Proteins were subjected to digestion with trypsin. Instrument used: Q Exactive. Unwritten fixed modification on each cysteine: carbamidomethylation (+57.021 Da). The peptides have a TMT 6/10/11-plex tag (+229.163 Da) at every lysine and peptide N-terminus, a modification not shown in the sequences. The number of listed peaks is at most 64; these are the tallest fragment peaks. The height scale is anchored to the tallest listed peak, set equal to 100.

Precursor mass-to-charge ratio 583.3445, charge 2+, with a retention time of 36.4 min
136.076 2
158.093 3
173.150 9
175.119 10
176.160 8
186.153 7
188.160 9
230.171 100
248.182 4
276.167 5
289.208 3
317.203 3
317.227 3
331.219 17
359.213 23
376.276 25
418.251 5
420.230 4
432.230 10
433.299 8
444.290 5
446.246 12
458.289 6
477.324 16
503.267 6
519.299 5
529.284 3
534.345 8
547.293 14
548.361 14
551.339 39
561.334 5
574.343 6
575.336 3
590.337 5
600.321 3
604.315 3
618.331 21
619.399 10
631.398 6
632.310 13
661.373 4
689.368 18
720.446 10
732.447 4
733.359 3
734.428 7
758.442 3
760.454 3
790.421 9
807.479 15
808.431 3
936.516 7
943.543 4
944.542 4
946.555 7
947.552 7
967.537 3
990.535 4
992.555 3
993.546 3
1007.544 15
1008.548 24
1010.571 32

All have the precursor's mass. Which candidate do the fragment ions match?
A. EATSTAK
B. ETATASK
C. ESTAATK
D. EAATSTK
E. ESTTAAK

ESTAATK, option C. b and y ions matched in the spectrum: 6 for A, 5 for B, 12 for C, 6 for D and 8 for E.

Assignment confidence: 0.99
Annotated peaks:
  230.17 whole tag
  376.28 y(1)
  359.21 b(1)
  618.33 b(4)
  689.37 b(5)
  331.22 a(1)
  477.32 y(2)
  807.48 y(6)
  547.29 b(3)
  548.36 y(3)
  446.25 b(2)
  720.45 y(5)
  619.40 y(4)
  790.42 b(6)
  574.34 parent-H2O++
  519.30 a(3)
  590.34 a(4)
  418.25 a(2)
  661.37 a(5)
  529.28 b(3)-H2O
  600.32 b(4)-H2O